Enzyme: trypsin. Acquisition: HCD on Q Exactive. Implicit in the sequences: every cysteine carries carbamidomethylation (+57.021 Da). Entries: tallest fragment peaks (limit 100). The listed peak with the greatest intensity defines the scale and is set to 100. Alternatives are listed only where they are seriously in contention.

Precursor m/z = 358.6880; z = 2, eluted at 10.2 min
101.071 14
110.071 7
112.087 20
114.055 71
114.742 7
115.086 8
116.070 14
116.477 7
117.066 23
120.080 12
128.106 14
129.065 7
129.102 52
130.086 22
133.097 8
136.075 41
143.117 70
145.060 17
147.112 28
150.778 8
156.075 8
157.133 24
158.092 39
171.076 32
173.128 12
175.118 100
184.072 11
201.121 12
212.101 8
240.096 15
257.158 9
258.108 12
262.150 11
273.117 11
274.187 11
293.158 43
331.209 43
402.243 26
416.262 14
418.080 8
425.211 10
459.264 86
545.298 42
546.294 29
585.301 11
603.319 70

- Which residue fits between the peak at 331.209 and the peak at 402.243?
  The gap comes to 71.034. The residue that fits is alanine (A), residue mass 71.037.

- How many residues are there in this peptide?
  Residue count: 8.

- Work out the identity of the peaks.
  y1 = 175.118, y5 = 459.264, b1 = 114.055, y7 = 603.319, y7-H2O(2+) = 293.158, y3 = 331.209, y1-NH3 = 158.092, b2 = 171.076, y6 = 546.294, y4 = 402.243, int. GS-CO = 117.066, immonium R-NH3 = 112.087, int. GS = 145.060, b3-H2O = 240.096, int. GA-CO = 101.071, b3 = 258.108, y2 = 274.187, int. GSGA = 273.117, y2-NH3 = 257.158, int. GA = 129.065

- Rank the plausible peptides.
  * [+42.0106]-AGSGAGVR | 0.99